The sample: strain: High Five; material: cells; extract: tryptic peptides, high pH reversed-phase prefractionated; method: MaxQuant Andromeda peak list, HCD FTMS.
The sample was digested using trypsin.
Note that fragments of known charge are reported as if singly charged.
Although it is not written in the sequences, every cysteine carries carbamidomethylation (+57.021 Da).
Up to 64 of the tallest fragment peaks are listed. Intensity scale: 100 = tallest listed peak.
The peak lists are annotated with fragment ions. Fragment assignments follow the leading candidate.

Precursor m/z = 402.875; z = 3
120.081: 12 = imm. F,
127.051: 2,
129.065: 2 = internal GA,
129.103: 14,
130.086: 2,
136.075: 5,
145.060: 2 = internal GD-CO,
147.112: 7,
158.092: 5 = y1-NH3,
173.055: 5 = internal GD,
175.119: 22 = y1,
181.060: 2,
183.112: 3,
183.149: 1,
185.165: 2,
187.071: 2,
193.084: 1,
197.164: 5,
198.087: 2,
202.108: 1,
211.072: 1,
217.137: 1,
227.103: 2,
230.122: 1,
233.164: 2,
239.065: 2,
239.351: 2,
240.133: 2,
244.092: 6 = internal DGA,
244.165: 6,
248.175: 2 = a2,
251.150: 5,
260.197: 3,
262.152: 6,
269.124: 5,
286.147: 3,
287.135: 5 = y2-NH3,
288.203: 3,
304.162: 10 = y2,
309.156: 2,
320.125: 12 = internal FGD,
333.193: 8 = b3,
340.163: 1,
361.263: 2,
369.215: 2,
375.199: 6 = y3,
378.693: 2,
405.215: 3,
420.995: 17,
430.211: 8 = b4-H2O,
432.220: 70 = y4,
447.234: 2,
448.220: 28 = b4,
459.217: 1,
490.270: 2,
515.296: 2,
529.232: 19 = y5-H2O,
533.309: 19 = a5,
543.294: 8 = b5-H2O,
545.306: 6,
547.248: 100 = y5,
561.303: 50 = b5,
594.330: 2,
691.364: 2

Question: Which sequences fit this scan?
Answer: KFGDLVDGAER
Confidence: very strong, 99%

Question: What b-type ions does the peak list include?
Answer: b3, b4 and b5.

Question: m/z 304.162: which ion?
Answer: The peak at m/z 304.162 belongs to y2, i.e. the last 2 residues (ER), charge 1+.